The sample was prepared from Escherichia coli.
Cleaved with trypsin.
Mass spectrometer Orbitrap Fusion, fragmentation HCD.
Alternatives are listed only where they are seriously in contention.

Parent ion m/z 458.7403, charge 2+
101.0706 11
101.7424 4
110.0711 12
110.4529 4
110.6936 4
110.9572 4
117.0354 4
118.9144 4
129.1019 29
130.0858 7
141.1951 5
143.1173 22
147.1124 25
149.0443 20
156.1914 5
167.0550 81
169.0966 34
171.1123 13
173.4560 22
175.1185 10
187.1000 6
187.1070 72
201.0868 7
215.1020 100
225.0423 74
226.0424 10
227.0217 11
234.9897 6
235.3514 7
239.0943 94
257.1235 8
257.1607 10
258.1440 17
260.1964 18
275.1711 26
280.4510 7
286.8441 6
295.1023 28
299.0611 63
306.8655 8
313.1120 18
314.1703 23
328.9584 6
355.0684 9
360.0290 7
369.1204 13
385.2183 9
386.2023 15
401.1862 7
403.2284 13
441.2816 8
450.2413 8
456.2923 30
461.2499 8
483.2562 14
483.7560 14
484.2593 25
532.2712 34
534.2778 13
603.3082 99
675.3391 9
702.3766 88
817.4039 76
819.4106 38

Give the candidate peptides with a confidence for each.
VDVAEQQK
Conf.: 99%

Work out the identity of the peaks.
{"b2": 215.1020, "y5": 603.3082, "y6": 702.3766, "y7": 817.4039, "a2": 187.1070, "y4": 532.2712, "y1-H2O": 129.1019, "y2": 275.1711, "y1": 147.1124, "b3": 314.1703, "int. VA-CO": 143.1173, "y2-NH3": 258.1440, "y3-NH3": 386.2023, "y3": 403.2284, "int. VA": 171.1123, "Q immonium": 101.0706, "y2-H2O": 257.1607, "y3-H2O": 385.2183, "int. QQ": 257.1235, "int. AE": 201.0868, "y1-NH3": 130.0858}

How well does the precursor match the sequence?
The calculated m/z comes out at 458.7404, for an error of -0.1 ppm.

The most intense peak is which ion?
What appears at m/z 215.1020 is b2, namely the first 2 residues (VD), charge 1+.

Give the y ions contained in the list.
y1, y2, y3, y4, y5, y6 and y7.